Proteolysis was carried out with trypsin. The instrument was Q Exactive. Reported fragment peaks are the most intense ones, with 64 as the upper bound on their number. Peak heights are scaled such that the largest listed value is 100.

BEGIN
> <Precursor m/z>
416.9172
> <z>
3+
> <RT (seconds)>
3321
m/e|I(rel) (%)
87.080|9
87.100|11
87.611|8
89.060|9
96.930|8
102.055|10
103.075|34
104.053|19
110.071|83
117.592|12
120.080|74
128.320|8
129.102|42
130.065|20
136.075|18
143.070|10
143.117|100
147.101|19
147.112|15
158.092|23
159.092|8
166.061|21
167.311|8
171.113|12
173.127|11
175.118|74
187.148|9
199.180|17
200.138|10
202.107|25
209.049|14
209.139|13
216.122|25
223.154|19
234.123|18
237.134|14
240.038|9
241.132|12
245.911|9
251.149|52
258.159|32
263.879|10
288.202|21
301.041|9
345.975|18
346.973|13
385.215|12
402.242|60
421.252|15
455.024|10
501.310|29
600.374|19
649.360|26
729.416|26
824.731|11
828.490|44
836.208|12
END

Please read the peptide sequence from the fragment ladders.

Precursor: m/z 416.9172; charge: 3+; neutral mass: 1247.730 Da.

y-ion ladder, read starting at the C-terminus, from H2O plus a proton (19.018):
y1 175.118: +156.100 = R
y2 288.202: +113.084 = L/I
y3 402.242: +114.040 = N
y4 501.310: +99.068 = V
y5 600.374: +99.064 = V
y6 729.416: +129.042 = E
y7 828.490: +99.074 = V
Last y ion to MH+: 420.25 = an unassigned stretch

With a proton (1.007) as the starting point, the b ladder from the N-terminus reads:
b2 171.113: +170.106 = a gap that fits A + V, or G + L/I (order open)
b4 421.252: +250.139 = a gap that fits H + L/I (order open)
b6 649.360: +228.108 = a gap that fits D + L/I, or E + V, or M + P (order open)

These steps get as far as [170.106 Da][250.139 Da]VEVVNLR, leaving the gaps open. L stands for leucine or isoleucine, which have the same mass.

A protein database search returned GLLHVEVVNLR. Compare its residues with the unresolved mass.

170.106 Da is GL, whose residues add up to 170.106.
250.139 Da is LH, whose residues add up to 250.143.
The peptide's calculated mass is 1247.735 Da.

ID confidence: 99%
Interpreted peaks: [(143.117, "a2"), (110.071, "imm. H"), (175.118, "y1"), (402.242, "y3"), (251.149, "internal LH"), (828.490, "y7"), (501.310, "y4"), (729.416, "y6"), (649.360, "b6"), (158.092, "y1-NH3"), (288.202, "y2"), (223.154, "internal LH-CO"), (600.374, "y5"), (421.252, "b4"), (237.134, "internal HV"), (209.139, "internal HV-CO"), (385.215, "y3-NH3"), (171.113, "b2"), (102.055, "imm. E")]